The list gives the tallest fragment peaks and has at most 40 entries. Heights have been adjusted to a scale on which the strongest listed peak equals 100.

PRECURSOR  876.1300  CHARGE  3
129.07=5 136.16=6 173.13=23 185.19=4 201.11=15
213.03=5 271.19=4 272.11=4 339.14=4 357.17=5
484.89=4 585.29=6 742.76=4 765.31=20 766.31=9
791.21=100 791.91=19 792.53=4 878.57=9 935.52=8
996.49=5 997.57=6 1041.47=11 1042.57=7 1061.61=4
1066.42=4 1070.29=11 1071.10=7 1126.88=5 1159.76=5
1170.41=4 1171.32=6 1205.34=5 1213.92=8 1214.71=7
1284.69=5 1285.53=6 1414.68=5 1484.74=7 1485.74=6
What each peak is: 129.07 (y1-H2O) | 136.16 (immonium Y) | 173.13 (a2) | 201.11 (b2) | 357.17 (b4-H2O) | 742.76 (y13++) | 765.31 (y6) | 766.31 (y6 iso1) | 791.21 (y14-NH3++) | 878.57 (y7 or y16++) | 1041.47 (y8) | 1042.57 (y8 iso1) | 1070.29 (y20++) | 1126.88 (y21++) | 1170.41 (y22++) | 1284.69 (y11) | 1484.74 (y13) | 1485.74 (y13 iso1)
Proposed sequence: SLSSLGNVISALAEGSVYIPYRDSK
Match probability: 90%
Modified residues: none
Formula: C116H188N30O39
Monoisotopic mass: 2625.3650 Da
Mass error: +1.2 ppm
Backbone bonds with an ion: 8 of 24

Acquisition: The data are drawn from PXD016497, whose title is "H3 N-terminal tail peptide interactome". The specimen is from Xenopus laevis. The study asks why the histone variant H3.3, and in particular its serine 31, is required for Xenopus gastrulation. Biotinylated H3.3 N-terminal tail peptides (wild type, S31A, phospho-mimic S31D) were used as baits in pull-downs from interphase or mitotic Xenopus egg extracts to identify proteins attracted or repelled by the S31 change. Enzyme: trypsin. Peptides were fragmented with HCD and the spectra were recorded on Orbitrap Fusion. Fragments were measured at unit resolution, so match them within 0.5 m/z.